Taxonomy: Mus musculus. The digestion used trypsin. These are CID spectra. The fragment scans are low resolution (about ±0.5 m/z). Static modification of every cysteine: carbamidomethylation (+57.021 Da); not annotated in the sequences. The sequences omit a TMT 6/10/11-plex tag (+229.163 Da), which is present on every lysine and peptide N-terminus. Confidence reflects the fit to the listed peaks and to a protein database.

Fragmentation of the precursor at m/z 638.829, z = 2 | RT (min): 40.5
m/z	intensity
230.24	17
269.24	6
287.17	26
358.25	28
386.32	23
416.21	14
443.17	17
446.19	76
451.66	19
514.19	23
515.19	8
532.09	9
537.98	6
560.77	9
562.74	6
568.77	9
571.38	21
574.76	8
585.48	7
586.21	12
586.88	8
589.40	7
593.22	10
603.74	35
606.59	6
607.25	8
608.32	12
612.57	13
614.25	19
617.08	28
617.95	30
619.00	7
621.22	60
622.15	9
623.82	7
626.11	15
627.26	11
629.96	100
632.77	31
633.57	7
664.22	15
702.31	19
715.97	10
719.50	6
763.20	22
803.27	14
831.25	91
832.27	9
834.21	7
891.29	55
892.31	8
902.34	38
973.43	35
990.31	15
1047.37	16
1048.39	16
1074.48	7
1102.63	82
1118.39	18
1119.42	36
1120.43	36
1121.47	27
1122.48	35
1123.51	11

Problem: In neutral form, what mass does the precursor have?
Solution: In daltons, 1275.643, from (m/z − 1.00728) × 2.

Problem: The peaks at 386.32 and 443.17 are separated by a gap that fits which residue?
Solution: Observed difference: 56.85. Matching residue: glycine (G). Residue mass: 57.02.

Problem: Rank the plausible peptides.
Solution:
1. GVGAGMEAAER - 99%

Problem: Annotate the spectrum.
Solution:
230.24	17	unassigned
269.24	6	unassigned
287.17	26	b1
358.25	28	a2
386.32	23	b2
416.21	14	unassigned
443.17	17	b3
446.19	76	y4
451.66	19	unassigned
514.19	23	b4
515.19	8	b4 iso1
532.09	9	unassigned
537.98	6	unassigned
560.77	9	unassigned
562.74	6	unassigned
568.77	9	unassigned
571.38	21	b5
574.76	8	unassigned
585.48	7	unassigned
586.21	12	unassigned
586.88	8	unassigned
589.40	7	unassigned
593.22	10	unassigned
603.74	35	unassigned
606.59	6	unassigned
607.25	8	unassigned
608.32	12	unassigned
612.57	13	unassigned
614.25	19	unassigned
617.08	28	unassigned
617.95	30	unassigned
619.00	7	unassigned
621.22	60	unassigned
622.15	9	unassigned
623.82	7	unassigned
626.11	15	unassigned
627.26	11	unassigned
629.96	100	p-H2O++
632.77	31	unassigned
633.57	7	unassigned
664.22	15	unassigned
702.31	19	b6
715.97	10	unassigned
719.50	6	unassigned
763.20	22	y7
803.27	14	unassigned
831.25	91	b7
832.27	9	b7 iso1
834.21	7	y8
891.29	55	y9
892.31	8	y9 iso1
902.34	38	b8
973.43	35	b9
990.31	15	y10
1047.37	16	unassigned
1048.39	16	unassigned
1074.48	7	a10
1102.63	82	b10
1118.39	18	unassigned
1119.42	36	unassigned
1120.43	36	unassigned
1121.47	27	unassigned
1122.48	35	unassigned
1123.51	11	unassigned

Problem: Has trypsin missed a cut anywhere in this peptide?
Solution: Missed sites: 0.

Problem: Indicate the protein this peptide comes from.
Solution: Huntingtin-interacting protein 1 (Hip1, Q8VD75), residues 23 to 33.

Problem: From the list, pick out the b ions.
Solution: b1, b2, b3, b4, b5, b6, b7, b8, b9 and b10.